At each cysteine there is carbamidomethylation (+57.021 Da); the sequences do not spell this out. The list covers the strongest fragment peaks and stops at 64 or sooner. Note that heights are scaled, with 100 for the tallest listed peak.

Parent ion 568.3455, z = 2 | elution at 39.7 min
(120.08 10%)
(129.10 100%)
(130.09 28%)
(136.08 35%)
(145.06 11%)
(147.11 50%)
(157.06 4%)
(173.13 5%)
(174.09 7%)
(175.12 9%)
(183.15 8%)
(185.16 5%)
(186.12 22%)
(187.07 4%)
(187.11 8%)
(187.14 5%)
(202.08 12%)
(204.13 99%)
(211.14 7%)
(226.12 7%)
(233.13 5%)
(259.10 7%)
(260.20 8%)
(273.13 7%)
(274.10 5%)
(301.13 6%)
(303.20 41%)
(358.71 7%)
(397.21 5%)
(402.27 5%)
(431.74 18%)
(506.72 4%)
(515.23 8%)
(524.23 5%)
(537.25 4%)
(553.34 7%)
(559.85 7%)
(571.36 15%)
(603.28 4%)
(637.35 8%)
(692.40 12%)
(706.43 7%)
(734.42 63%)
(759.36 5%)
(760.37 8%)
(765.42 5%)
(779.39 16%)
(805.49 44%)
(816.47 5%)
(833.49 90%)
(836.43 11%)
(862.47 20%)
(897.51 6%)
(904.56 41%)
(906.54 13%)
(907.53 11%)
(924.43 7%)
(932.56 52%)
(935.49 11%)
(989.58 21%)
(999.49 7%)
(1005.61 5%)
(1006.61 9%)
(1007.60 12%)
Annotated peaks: 147.11 -> y_1; 204.13 -> y_2; 303.20 -> y_3; 402.27 -> y_4; 571.36 -> b_5; 734.42 -> b_6; 833.49 -> b_7; 932.56 -> b_8; 989.58 -> b_9; 129.10 -> y_1-H2O; 130.09 -> y_1-NH3; 186.12 -> y_2-H2O; 187.11 -> y_2-NH3; 553.34 -> b_5-H2O; 358.71 -> b_6-H2O^2; 706.43 -> a_6; 805.49 -> a_7; 904.56 -> a_8; 136.08 -> imm(Y)
Proposed sequence: RITISYVVGK
Assignment confidence: 0.99
Alternative assignments: none found
Molecular formula: C52H90N14O14
Error: +0.3 ppm
Backbone bonds with an ion: 5 of 9
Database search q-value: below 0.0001
Neutral mass: 1134.676 Da
Stretches of unproven order: R1-S5
Probable second peptide in the scan: SGEPQTFELK/2 at m/z 568.28, with 145.06 -> b_2; 260.20 -> y_2; 274.10 -> b_3; 637.35 -> y_5; 765.42 -> y_6; 862.47 -> y_7

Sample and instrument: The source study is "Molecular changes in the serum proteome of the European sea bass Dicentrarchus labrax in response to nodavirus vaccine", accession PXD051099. Sample species: Dicentrarchus labrax. The study characterises the serum proteome of European sea bass by shotgun proteomics and compares serum from fish vaccinated against red-spotted grouper nervous necrosis nodavirus (RGNNV) with serum from unvaccinated fish. Proteolysis: trypsin. Mass spectrometer: Orbitrap Exploris 480.